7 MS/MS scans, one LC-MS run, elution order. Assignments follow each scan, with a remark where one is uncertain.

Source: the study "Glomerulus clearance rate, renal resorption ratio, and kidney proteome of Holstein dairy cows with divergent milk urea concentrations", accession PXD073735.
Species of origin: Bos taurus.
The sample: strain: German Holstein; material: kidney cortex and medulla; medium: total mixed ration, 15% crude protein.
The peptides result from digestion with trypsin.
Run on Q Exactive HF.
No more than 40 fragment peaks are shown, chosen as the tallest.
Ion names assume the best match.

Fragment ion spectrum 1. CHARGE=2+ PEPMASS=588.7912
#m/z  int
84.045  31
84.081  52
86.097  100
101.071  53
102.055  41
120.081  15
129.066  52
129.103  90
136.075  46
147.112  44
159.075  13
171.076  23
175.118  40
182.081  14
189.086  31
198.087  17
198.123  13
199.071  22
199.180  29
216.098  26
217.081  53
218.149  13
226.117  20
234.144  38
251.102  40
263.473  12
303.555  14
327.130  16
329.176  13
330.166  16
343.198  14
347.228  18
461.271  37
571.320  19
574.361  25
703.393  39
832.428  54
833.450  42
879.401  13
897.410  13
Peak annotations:
84.05 immonium E-H2O
84.08 immonium K-NH3
86.10 immonium L/I
101.07 a2+
102.06 immonium E
129.07 b2+
129.10 y1-H2O+
147.11 y1+
159.08 AS internal
189.09 SE-CO internal
198.09 b3-H2O+
199.07 SE-H2O internal
216.10 b3+
217.08 SE internal
234.14 y2+
327.13 b4-H2O+
343.20 y6-H2O++
347.23 y3+
461.27 y4+
574.36 y5+
703.39 y6+
Putative peptide: GASEEEINLSK
Match confidence: 99%

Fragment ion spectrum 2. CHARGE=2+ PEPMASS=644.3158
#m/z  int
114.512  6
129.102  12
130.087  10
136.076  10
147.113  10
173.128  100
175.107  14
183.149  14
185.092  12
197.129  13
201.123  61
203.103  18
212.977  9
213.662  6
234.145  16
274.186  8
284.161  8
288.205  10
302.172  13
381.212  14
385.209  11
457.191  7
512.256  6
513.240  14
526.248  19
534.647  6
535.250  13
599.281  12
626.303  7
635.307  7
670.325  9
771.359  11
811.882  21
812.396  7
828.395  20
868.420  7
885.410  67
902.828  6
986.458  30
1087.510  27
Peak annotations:
129.10 y1-H2O+
130.09 y1-NH3+
147.11 y1+
173.13 a2+
175.11 TT-CO internal
185.09 TT-H2O internal
201.12 b2+
203.10 TT internal
234.15 y2+
284.16 b3-H2O+
302.17 b3+
381.21 y3+
385.21 b4-H2O+
512.26 y4+
535.25 y11-H2O++
599.28 y5+
635.31 parent-H2O++
670.33 y6+
771.36 y7+
828.40 y8+
885.41 y9+
986.46 y10+
1087.51 y11+
Putative peptide: SLTTGGTASMFSK
Match confidence: 99%

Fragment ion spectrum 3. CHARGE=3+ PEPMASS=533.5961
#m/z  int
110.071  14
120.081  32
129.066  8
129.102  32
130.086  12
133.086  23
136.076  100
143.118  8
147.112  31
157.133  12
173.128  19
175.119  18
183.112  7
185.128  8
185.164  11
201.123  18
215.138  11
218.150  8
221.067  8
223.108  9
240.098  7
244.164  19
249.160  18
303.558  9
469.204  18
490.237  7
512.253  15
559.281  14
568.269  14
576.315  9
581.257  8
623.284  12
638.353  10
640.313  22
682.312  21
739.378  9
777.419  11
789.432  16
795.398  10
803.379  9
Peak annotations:
120.08 immonium F
129.10 y1-H2O+
130.09 y1-NH3+
136.08 immonium Y
147.11 y1+
201.12 y2-NH3+
218.15 y2+
469.20 b4+
512.25 y4+
568.27 b5+
576.32 y5-CH4SO+
623.28 y5-NH3+
640.31 y5+
682.31 b6+
739.38 y6-CH4SO+
795.40 b7+
803.38 y6+
Putative peptide: NPEQVNLYQFM(ox)AK at M+1
Match confidence: 99%

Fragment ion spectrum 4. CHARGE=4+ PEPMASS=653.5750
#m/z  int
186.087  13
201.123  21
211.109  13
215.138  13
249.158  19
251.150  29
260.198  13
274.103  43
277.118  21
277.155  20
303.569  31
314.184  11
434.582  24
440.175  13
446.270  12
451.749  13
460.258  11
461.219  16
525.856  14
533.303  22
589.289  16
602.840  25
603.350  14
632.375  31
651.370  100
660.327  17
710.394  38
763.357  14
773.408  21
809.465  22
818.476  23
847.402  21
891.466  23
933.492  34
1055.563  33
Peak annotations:
186.09 GAG internal
249.16 a2+
277.16 b2+
434.58 y13+++
602.84 y12++
651.37 y13++
710.39 y6+
809.47 y7+
Putative peptide: IYAEDPNNNFMPGAGPLVHLSTPR at M+1
Match confidence: 85%
Alternative assignments: something else 15%

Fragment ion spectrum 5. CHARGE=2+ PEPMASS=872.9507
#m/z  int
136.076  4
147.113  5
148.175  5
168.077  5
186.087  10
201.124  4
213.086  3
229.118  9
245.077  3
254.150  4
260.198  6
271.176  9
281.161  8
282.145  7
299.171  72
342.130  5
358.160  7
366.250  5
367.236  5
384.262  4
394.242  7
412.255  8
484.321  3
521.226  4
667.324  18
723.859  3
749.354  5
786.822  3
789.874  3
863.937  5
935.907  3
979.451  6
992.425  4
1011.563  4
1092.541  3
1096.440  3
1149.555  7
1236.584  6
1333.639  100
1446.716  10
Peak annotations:
168.08 b2-H2O+
186.09 b2+
271.18 a3+
281.16 b3-H2O+
282.15 b3-NH3+
299.17 b3+
384.26 a4+
394.24 b4-H2O+
412.26 b4+
667.32 y11++
723.86 y12++
749.35 y5+
863.94 parent-H2O++
979.45 y7+
1092.54 y8+
1149.56 y9+
1236.58 y10+
1333.64 y11+
1446.72 y12+
Putative peptide: QGIIPSGLTENELW(diox)R
Match confidence: 85%
Alternative assignments: something else 15%

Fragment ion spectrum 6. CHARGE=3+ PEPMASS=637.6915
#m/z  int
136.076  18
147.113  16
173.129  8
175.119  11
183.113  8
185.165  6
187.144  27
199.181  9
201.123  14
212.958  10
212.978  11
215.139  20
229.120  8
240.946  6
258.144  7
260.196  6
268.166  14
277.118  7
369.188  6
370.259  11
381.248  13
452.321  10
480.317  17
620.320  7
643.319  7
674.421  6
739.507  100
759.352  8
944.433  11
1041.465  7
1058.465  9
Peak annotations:
147.11 y1+
187.14 a2+
201.12 LD-CO internal
215.14 b2+
229.12 LD internal
260.20 y2+
268.17 IPG internal
370.26 y7++
381.25 IPGL internal
480.32 PGLLV internal
739.51 y7+
759.35 b7+
944.43 b9+
1058.47 b10+
Putative peptide: TLDQVSDANNIPGLLVLK at M+1
Match confidence: 90%

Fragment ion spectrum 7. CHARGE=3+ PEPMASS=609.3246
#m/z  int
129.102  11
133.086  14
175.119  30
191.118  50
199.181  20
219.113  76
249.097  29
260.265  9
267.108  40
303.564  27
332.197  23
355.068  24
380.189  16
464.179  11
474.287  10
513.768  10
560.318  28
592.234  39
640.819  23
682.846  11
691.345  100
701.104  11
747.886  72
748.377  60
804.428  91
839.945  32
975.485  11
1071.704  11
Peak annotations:
175.12 y1+
191.12 a2+
219.11 b2+
332.20 b3+
560.32 y5+
640.82 y11++
691.35 y12++
747.89 y13++
804.43 y14++
839.95 y15++
Putative peptide: FALITWIGENVSGLQR + a sodium ion in place of a proton (+21.982 Da) (site open)
Match confidence: 40%
Alternative assignments: something else 60%